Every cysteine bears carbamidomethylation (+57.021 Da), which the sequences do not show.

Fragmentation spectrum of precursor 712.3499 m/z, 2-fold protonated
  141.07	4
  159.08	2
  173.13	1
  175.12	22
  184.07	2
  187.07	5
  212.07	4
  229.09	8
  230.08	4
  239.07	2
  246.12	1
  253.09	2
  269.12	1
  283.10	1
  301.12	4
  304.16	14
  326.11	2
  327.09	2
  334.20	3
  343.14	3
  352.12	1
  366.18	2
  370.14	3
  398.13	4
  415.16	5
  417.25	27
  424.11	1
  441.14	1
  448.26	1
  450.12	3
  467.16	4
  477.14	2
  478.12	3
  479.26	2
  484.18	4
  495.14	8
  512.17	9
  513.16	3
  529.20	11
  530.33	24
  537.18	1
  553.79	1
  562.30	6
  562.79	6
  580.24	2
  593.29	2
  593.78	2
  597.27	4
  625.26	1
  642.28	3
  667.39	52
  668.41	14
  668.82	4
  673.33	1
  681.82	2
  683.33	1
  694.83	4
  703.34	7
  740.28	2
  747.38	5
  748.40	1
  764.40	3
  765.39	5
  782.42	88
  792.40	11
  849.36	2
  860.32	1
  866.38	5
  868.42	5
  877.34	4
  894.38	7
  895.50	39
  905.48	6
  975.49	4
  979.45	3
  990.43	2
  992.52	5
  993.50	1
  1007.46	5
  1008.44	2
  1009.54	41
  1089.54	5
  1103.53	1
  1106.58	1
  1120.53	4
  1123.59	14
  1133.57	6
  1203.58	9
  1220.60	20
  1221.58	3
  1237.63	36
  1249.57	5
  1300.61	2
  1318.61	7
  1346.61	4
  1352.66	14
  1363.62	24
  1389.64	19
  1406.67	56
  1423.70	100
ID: AN[Deamidated]NNNIDHLLER
Probability correct: 0.99
Formula: C58H94N20O22
Error: +0.1 ppm
Explained intensity: 69%
Observed mass: 1422.685 Da
Residues whose order the peaks leave open: none
Matched peaks: y1 (175.12), y2 (304.16), y3 (417.25), y4 (530.33), y5 (667.39), y6 (782.42), y7 (895.50), y7 2+ (448.26), y8 (1009.54), y9 (1123.59), y9 2+ (562.30), y10 (1237.63), y11 (1352.66), b2 (187.07), b3 (301.12), b4 (415.16), b5 (529.20), b6 (642.28), b8 (894.38), b9 (1007.46), b10 (1120.53), b11 (1249.57), y6-H2O (764.40), y6-NH3 (765.39), y8-NH3 (992.52), y9-NH3 2+ (553.79), y10-NH3 (1220.60), b3-H2O (283.10), b4-NH3 (398.13), b5-NH3 (512.17), b6-NH3 (625.26), b7-NH3 (740.28), b8-NH3 (877.34), b9-NH3 (990.43), b10-NH3 (1103.53), a2 (159.08), a8 (866.38), a11 (1221.58), precursor-H2O 2+ (703.34), precursor (1423.70), internal-NN (229.09), internal-N[Deamidated]N (230.08), internal-DH (253.09), internal-NNN (343.14), internal-IDH (366.18)

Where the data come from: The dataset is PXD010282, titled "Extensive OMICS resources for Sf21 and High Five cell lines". Species listed for the study: Spodoptera frugiperda and Trichoplusia ni. Experimental condition: strain: High Five; material: cells; extract: tryptic peptides, high pH reversed-phase prefractionated; method: MaxQuant Andromeda peak list, HCD FTMS. The digest was prepared with trypsin. These are deconvoluted peaks, so an ion of higher charge, the precursor included, can appear at its 1+ m/z.